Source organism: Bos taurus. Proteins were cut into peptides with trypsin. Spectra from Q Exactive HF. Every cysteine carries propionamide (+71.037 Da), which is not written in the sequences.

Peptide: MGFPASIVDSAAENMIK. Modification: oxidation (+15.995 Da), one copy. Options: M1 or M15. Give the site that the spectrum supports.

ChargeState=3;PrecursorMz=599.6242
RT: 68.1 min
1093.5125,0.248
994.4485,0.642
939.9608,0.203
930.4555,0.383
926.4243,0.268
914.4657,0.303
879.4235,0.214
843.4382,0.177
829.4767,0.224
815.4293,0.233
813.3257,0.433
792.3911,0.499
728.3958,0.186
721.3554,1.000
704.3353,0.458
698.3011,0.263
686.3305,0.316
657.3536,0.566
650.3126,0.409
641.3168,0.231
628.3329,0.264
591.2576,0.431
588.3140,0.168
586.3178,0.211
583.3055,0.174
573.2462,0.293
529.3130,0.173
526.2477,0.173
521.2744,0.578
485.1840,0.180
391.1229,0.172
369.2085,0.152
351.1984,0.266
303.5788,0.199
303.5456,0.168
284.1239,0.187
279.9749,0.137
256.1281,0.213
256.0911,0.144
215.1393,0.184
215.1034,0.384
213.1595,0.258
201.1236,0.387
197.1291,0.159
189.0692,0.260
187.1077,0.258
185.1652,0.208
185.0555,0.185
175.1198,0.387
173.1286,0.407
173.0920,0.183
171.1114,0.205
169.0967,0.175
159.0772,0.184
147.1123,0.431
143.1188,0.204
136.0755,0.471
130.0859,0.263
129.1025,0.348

The site of modification is M15; the peptide is MGFPASIVDSAAENM[Oxidation]IK. y4 at 521.2744, y6 at 721.3554 and y9 at 994.4485 can be matched with the modification on M15, but not with it on M1.

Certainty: 99%
Explained peaks:
y1-H2O	129.1025
y1-NH3	130.0859
y1	147.1123
b2	189.0692
internal PAS	256.1281
y4	521.2744
b6-H2O	573.2462
internal PASIVD	583.3055
y5-CH4SO	586.3178
b6	591.2576
y5	650.3126
y6-CH4SO	657.3536
b7-H2O	686.3305
b7	704.3353
y6	721.3554
y7-CH4SO	728.3958
y7	792.3911
y8-CH4SO	815.4293
y8	879.4235
y9-CH4SO	930.4555
y9	994.4485
y10	1093.5125